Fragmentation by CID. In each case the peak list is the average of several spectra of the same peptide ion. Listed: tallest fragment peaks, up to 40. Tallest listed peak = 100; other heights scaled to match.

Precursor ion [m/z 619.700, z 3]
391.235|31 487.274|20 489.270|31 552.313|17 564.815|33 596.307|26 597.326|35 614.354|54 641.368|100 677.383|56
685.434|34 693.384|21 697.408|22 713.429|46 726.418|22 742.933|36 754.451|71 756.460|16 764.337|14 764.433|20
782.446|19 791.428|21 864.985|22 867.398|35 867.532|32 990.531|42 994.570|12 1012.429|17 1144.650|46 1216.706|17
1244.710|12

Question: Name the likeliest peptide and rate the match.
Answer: KMILQVYNILHIMLK
Confidence: confident

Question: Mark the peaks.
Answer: 391.235 y(3), 641.368 y(5), 754.451 y(6), 867.532 y(7), 1144.650 y(9), 742.933 y(12)²⁺, 864.985 y(14)²⁺, 614.354 b(5), 713.429 b(6), 990.531 b(8), 552.313 b(9)²⁺, 1216.706 b(10), 677.383 b(11)²⁺, 487.274 y(4)-NH3, 597.326 b(5)-NH3, 685.434 a(6)

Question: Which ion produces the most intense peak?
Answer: mz=641.368; ion=y(5); description=the last 5 residues (HIMLK), charge 1+

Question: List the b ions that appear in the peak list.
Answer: b5, b6, b8, b9, b10 and b11.

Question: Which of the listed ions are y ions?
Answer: y3, y5, y6, y7, y9, y12 and y14.

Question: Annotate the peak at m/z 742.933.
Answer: It is y(12)²⁺ at m/z 742.933: the last 12 residues (LQVYNILHIMLK), charge 2+.